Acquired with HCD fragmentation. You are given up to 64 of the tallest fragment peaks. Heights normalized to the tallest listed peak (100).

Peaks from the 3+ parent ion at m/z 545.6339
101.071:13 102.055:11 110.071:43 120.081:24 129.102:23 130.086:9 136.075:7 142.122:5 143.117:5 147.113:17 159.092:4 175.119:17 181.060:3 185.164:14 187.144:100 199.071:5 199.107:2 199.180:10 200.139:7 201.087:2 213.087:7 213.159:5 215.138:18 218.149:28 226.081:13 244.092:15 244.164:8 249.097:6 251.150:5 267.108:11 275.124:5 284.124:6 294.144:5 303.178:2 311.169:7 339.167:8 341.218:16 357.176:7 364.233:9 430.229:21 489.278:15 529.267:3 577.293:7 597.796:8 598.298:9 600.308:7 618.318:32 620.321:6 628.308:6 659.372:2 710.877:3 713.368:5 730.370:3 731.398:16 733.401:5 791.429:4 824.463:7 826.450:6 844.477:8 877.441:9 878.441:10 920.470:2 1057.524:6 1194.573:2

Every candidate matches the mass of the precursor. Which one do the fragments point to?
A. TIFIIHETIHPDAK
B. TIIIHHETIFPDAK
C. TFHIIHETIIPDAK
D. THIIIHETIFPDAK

The answer is TIIIHHETIFPDAK, option B.

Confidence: very strong
Peak labels: 102.055 [imm. E]; 110.071 [imm. H]; 120.081 [imm. F]; 129.102 [y1-H2O]; 130.086 [y1-NH3]; 147.113 [y1]; 187.144 [a2]; 200.139 [y2-H2O]; 213.087 [internal-PD]; 215.138 [b2]; 218.149 [y2]; 249.097 [internal-HE-H2O]; 251.150 [internal-IH]; 267.108 [internal-HE]; 275.124 [internal-HH]; 284.124 [internal-PDA]; 364.233 [internal-IIH]; 430.229 [y4]; 529.267 [y9++]; 577.293 [y5]; 597.796 [y10++]; 598.298 [y10++ iso1]; 710.877 [y12++]; 791.429 [y7]; 826.450 [b7-H2O]; 844.477 [b7]; 920.470 [y8]; 1057.524 [y9]; 1194.573 [y10]
Apparently also in the isolation window: ENLLESVQR (2+), giving 175.119 [y1]; 244.092 [b2]; 303.178 [y2]; 357.176 [b3]; 489.278 [y4]; 618.318 [y5]; 731.398 [y6]